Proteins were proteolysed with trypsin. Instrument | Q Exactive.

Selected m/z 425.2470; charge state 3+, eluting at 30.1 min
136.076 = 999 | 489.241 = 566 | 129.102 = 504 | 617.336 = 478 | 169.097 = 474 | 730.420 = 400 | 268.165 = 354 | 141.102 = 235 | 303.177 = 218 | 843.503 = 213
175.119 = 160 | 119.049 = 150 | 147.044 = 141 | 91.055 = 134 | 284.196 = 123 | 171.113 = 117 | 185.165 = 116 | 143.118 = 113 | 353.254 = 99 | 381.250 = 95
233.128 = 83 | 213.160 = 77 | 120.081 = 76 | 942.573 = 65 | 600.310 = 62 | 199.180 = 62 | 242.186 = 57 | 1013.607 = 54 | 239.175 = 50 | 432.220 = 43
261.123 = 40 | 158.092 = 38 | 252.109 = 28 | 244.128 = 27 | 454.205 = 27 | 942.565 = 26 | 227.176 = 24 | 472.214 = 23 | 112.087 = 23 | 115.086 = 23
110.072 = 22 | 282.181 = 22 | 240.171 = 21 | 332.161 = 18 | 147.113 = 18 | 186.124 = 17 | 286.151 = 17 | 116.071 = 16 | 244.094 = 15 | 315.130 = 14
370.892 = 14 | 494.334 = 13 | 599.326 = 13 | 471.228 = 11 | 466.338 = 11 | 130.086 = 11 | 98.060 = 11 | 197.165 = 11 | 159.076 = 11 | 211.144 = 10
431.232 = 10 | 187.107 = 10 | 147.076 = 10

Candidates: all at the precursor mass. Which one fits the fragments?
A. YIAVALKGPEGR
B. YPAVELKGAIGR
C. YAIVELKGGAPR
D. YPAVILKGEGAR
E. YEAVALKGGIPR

Option D. Matched b and y ions by option: 1 for A, 7 for B, 1 for C, 12 for D and 1 for E.

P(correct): 0.99
Explained peaks: 112.087: immonium R-NH3, 136.076: immonium Y, 141.102: internal-PA-CO, 143.118: internal-AV-CO, 158.092: y(1)-NH3, 169.097: internal-PA, 171.113: internal-AV, 175.119: y(1), 185.165: internal-VI-CO, 186.124: internal-KG, 199.180: internal-IL-CO, 213.160: internal-VI, 227.176: internal-IL, 233.128: a(2), 242.186: internal-LK, 244.094: internal-GEG, 261.123: b(2), 268.165: internal-PAV, 284.196: internal-AVI, 286.151: y(3)-NH3, 303.177: y(3), 315.130: internal-GEGA, 332.161: b(3), 370.892: y(11)³⁺, 381.250: internal-PAVI, 431.232: b(4), 432.220: y(4), 471.228: y(5)-H2O, 472.214: y(5)-NH3, 489.241: y(5), 494.334: internal-PAVIL, 599.326: y(6)-H2O, 600.310: y(6)-NH3, 617.336: y(6), 730.420: y(7), 843.503: y(8), 942.573: y(9), 1013.607: y(10)